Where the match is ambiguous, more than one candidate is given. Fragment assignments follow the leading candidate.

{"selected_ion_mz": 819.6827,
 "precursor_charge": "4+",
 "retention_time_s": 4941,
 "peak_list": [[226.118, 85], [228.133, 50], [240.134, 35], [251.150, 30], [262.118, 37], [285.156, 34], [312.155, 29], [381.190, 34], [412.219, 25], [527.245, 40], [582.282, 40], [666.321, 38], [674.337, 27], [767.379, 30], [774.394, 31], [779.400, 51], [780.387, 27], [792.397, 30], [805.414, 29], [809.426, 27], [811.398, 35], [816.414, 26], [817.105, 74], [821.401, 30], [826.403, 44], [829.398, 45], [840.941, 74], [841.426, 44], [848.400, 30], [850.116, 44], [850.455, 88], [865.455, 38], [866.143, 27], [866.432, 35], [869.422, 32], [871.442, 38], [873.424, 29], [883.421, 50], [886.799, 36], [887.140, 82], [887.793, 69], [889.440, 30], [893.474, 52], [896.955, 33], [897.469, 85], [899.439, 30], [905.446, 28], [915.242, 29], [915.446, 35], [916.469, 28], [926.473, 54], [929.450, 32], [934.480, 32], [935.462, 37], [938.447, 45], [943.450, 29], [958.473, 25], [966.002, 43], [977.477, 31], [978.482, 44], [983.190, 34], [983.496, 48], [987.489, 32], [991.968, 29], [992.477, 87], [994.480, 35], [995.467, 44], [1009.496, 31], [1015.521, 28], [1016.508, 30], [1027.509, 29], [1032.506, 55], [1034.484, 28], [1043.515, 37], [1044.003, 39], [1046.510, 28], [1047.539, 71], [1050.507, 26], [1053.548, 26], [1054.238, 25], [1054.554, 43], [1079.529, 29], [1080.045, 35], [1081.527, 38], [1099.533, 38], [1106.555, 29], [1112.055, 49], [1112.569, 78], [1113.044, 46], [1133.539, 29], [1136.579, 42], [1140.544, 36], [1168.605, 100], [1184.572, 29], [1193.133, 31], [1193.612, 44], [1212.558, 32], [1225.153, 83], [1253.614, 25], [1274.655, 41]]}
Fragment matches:
977.477,y7
805.414,y12(2+)
840.941,y13(2+) +A
897.469,y14(2+) +I
966.002,y15(2+) +H
1047.539,y16(2+) +Y
1112.055,y17(2+) +E
1168.605,y18(2+) +L
779.400,y18(3+)
1225.153,y19(2+) +L
817.105,y19(3+)
1274.655,y20(2+) +V
850.116,y20(3+)
1193.133,y19-CH4SO(2+)
312.155,b3-H2O
582.282,b6-H2O
285.156,internal IGN
850.455,y20(3+) iso1
Plausible peptides: {"ESIGNVQVLLEYHIAYLKEVEQLRM[+15.9949]ER": "very likely"}
Modifications: oxidation on M25 | Molecular formula: C145H235N39O45S | Theoretical neutral mass: 3274.7020 Da | Share of listed intensity explained: 25% | Backbone bonds with an ion: 10 of 26 | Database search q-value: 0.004 | Protein match: RNA-binding protein FXR1 (Fxr1, Q61584) | Protein positions: 342-368 | Taxon: Mus musculus | Precursor neutral mass: 3274.702 Da | Order not fixed by the main ion series: E1-Q7, Y16-V20, E21-R27

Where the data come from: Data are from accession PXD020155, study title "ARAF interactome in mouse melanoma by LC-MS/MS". Organism(s): Mus musculus. Sample details: strain: NRAS-mutated mouse melanoma cells; material: cultured melanoma cells; medium: HAM F-12 with 10% fetal bovine serum; extract: anti-ARAF immunoprecipitation, on-bead tryptic digest. Proteins were cut into peptides with trypsin. Instrument used: Q Exactive HF-X. Fragmentation used: HCD.